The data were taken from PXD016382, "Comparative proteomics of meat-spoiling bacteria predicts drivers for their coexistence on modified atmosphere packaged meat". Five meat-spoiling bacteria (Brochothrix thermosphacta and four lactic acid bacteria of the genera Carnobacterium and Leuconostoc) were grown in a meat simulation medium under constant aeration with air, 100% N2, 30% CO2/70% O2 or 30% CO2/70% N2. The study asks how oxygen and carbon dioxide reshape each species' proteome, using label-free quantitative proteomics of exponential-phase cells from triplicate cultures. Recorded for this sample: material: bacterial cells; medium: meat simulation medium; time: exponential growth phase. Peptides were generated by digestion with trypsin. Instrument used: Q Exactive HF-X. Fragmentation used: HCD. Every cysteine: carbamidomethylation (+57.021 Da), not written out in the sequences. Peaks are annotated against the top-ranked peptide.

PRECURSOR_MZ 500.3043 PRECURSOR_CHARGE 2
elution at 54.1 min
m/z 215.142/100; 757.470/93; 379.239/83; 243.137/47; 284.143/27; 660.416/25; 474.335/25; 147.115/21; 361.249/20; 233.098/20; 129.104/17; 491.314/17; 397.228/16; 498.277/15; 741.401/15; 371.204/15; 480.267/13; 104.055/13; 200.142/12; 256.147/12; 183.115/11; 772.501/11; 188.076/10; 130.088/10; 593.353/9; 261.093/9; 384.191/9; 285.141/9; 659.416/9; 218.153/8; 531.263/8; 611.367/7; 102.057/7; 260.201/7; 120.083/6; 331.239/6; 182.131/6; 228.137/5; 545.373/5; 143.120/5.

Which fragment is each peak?
y1 at 147.12 | y2 at 260.20 | y3 at 361.25 | y4 at 474.34 | y5 at 660.42 | y6 at 757.47 | y6 2+ at 379.24 | b2 at 243.14 | y1-H2O at 129.10 | y1-NH3 at 130.09 | a2 at 215.14 | internal PW-CO at 256.15 | internal PW at 284.14 | internal PWL at 397.23 | internal PWLT at 498.28 | internal PWLTL at 611.37 | immonium E at 102.06

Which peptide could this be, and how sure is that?
IEPWLTLK (very high, 99%)

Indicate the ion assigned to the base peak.
Peak m/z 215.142 -> a2: the first 2 residues (IE), charge 1+, minus CO.

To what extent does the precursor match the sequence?
m/z (calc) = 500.2973; error = +14.0 ppm.

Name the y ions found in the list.
y1, y2, y3, y4, y5 and y6.